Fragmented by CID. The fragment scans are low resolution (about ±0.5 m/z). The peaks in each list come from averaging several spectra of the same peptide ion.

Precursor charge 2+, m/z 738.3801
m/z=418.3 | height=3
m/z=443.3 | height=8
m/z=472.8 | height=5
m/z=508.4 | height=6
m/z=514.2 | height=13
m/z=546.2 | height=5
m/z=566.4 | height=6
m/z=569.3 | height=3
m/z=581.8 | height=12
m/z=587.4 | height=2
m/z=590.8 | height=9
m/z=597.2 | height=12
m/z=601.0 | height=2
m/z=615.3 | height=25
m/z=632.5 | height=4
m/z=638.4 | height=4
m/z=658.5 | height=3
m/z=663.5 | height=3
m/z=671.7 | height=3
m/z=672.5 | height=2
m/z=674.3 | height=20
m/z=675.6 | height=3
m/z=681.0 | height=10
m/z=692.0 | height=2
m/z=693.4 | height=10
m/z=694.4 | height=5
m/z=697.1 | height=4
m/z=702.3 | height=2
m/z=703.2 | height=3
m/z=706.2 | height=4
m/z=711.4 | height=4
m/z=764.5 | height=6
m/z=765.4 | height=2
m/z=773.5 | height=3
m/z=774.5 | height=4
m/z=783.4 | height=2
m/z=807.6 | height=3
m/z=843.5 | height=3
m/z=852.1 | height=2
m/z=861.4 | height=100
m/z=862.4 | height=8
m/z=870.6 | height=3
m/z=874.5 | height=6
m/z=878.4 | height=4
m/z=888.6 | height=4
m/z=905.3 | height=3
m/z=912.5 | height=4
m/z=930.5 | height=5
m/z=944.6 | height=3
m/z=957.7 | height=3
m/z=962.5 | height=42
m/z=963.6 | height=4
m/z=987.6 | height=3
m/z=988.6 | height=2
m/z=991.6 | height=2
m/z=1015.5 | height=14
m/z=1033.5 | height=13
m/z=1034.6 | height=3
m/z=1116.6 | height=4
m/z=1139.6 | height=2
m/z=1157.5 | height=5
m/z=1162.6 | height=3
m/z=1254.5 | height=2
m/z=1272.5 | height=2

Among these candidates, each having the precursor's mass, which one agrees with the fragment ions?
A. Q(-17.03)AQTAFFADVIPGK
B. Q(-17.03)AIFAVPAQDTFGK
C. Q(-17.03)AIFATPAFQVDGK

Which one? C, Q(-17.03)AIFATPAFQVDGK.

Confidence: 99%
Assignments:
418.3 y4
546.2 y5
693.4 y6
764.5 y7
861.4 y8
962.5 y9
1033.5 y10
590.8 y11++
443.3 b4
514.2 b5
615.3 b6
783.4 b8
930.5 b9
1157.5 b11
1272.5 b12
843.5 y8-H2O
1015.5 y10-H2O
1162.6 y11-H2O
581.8 y11-H2O++
597.2 b6-H2O
912.5 b9-H2O
1139.6 b11-H2O
587.4 a6
862.4 y8 13C
963.6 y9 13C
1034.6 y10 13C